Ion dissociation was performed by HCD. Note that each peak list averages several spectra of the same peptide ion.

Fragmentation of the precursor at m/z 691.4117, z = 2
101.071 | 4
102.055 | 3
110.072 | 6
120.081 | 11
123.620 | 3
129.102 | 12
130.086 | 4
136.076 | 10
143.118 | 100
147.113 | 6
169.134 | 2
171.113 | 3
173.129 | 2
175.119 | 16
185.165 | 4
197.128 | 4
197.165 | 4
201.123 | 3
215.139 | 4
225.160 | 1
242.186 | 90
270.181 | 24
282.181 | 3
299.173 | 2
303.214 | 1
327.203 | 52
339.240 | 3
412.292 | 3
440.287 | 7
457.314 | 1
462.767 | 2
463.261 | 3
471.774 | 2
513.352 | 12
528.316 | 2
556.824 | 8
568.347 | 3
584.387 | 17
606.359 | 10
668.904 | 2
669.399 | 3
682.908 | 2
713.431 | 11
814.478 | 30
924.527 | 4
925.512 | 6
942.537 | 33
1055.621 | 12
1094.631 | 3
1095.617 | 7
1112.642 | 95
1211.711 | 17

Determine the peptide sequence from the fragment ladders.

Precursor neutral mass is 1380.809 Da (m/z 691.4117, charge state 2+).

y ladder as read from the C-terminus, with water plus a proton (19.018) as the base:
y1 175.119: +156.101 = R
y2 303.214: +128.095 = K
y4 513.352: +210.138 = tentatively L/I + P, order unknown
y5 584.387: +71.035 = A
y6 713.431: +129.044 = E
y7 814.478: +101.047 = T
y8 942.537: +128.059 = Q
y9 1055.621: +113.084 = L/I
y10 1112.642: +57.021 = G
y11 1211.711: +99.069 = V
MH+ exceeds the last y ion by 170.11, corresponding to tentatively A + V, or G + L/I, order unknown

Here is the b series, read from the N-terminus and starting from a proton (1.007):
b? 171.113: +170.106 = tentatively A + V, or G + L/I, order unknown
b? 270.181: +99.068 = V
b? 327.203: +57.022 = G
b? 440.287: +113.084 = L/I
b? 568.347: +128.060 = Q
b? 669.399: +101.052 = T

Reading, N- to C-terminus: <170.106>VGLQTEA<210.138>KR (unresolved stretches are given as masses). L is written for L/I.

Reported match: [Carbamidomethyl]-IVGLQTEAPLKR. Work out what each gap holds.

[Carbamidomethyl]-I accounts for the 170.106 gap (calc. 170.106).
PL accounts for the 210.138 gap (calc. 210.137).
Whole peptide: calculated 1380.809 Da, measured 1380.809.

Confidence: secure
Explained peaks:
* 175.119 = y1
* 303.214 = y2
* 513.352 = y4
* 584.387 = y5
* 713.431 = y6
* 814.478 = y7
* 942.537 = y8
* 471.774 = y8++
* 1055.621 = y9
* 528.316 = y9++
* 1112.642 = y10
* 556.824 = y10++
* 1211.711 = y11
* 606.359 = y11++
* 171.113 = b1
* 270.181 = b2
* 327.203 = b3
* 440.287 = b4
* 568.347 = b5
* 669.399 = b6
* 924.527 = y8-H2O
* 925.512 = y8-NH3
* 462.767 = y8-H2O++
* 463.261 = y8-NH3++
* 1094.631 = y10-H2O
* 1095.617 = y10-NH3
* 143.118 = a1
* 242.186 = a2
* 412.292 = a4
* 282.181 = int(APL)
* 299.173 = int(GLQ)
* 339.240 = int(PLK)
* 101.071 = imm Q
* 102.055 = imm E